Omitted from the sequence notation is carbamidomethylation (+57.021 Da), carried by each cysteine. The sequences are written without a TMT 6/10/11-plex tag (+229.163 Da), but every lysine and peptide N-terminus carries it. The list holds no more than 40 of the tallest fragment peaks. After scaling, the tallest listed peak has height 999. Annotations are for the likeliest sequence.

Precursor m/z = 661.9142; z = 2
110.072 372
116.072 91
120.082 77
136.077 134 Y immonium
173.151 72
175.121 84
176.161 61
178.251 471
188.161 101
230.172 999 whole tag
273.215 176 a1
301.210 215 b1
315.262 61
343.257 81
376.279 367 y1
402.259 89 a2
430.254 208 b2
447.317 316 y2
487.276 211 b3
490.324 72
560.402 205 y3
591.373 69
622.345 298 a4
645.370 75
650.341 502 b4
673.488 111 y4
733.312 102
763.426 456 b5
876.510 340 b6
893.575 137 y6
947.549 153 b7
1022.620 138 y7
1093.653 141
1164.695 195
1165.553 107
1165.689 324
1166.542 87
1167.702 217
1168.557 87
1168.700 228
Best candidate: AEGYILAK, near certain, 99%
Precursor error: +9.6 ppm
Protein match: Efflux transporter, RND family, MFP subunit (Dhaf_4678, B8FXS4)
Species: Desulfitobacterium hafniense
Observed mass: 1321.814 Da
Stretches of unproven order: none

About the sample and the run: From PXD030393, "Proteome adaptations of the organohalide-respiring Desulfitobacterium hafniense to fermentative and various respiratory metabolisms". The sample is from Desulfitobacterium hafniense DCB-2. The sample: strain: DCB-2; material: cells; extract: OFF-Gel peptide fraction; fraction: 05. Protease used: trypsin. Recorded with HCD fragmentation (instrument: Orbitrap Fusion Lumos).